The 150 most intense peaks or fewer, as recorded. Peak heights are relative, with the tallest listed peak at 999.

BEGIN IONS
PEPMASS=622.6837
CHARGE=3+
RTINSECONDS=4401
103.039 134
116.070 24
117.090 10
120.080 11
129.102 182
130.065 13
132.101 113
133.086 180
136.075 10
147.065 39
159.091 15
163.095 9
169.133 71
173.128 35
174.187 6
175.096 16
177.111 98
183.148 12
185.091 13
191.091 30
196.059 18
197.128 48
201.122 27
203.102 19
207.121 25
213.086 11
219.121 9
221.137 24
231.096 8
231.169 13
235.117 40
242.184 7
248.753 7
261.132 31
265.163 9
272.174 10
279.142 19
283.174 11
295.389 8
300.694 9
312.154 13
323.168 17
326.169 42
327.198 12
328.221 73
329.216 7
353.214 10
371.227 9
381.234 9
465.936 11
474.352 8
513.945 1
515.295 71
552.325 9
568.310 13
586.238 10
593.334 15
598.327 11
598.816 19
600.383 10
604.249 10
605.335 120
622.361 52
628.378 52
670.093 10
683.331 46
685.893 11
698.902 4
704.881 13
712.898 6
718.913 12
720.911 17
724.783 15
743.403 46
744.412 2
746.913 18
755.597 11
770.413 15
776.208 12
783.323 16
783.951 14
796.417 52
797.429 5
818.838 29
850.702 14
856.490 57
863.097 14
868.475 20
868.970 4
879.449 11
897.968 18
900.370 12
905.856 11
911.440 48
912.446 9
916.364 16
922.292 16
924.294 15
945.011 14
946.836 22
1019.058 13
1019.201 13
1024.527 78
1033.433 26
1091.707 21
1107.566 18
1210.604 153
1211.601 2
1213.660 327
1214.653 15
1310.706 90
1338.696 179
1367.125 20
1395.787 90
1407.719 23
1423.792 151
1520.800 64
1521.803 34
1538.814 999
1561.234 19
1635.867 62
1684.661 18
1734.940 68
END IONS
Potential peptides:
1. SLKWLDLKDNPLDPVL (secure, 99%)
Mods: none
Theoretical neutral mass: 1865.0299 Da
Matched intensity: 52%
Protein match: Leucine-rich repeat-containing protein 59 (LRRC59, Q5E9X4)
Protein's organism: Bos taurus
Neutral mass: 1865.029 Da
Residues the ladder does not order: S1-L2, K8-N10
Fragment matches: y1 = 132.101 | imm W = 159.091 | PV-CO internal = 169.133 | a2 = 173.128 | DP-CO internal = 185.091 | PV internal = 197.128 | b2 = 201.122 | DP internal = 213.086 | y2 = 231.169 | LK internal = 242.184 | DPV internal = 312.154 | PLD internal = 326.169 | y3 = 328.221 | b3 = 329.216 | b4 = 515.295 | b10-H2O^2 = 598.327 | b10-NH3^2 = 598.816 | a5 = 600.383 | b5 = 628.378 | b6 = 743.403 | b6 iso1 = 744.412 | b7 = 856.490 | b10 = 1213.660 | b10 iso1 = 1214.653 | b11 = 1310.706 | a12 = 1395.787 | b12 = 1423.792 | b13-H2O = 1520.800 | b13-H2O iso1 = 1521.803 | b13 = 1538.814 | b14 = 1635.867 | b15 = 1734.940

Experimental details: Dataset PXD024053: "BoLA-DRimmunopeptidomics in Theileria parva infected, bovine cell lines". Organism(s): Bos taurus. The workflow contained no protease digestion step.